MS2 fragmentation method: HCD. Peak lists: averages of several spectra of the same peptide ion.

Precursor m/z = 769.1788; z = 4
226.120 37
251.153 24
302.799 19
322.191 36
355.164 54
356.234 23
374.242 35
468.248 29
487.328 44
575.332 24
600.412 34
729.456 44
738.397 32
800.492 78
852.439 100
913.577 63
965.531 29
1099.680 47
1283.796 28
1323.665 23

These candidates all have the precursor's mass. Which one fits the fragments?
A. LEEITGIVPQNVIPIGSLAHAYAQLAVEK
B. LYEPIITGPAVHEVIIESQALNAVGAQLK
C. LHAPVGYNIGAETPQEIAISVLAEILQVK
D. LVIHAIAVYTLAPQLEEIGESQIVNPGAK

(C)

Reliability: 99%
Peak identities: PQ internal = 226.12, b2+ = 251.15, b3+ = 322.19, PQE internal = 355.16, y3-H2O+ = 356.23, y3+ = 374.24, PQEI internal = 468.25, y4+ = 487.33, b6+ = 575.33, y5+ = 600.41, y6+ = 729.46, b7+ = 738.40, y7+ = 800.49, b8+ = 852.44, y8+ = 913.58, b9+ = 965.53, y10+ = 1099.68, y12+ = 1283.80, b13+ = 1323.67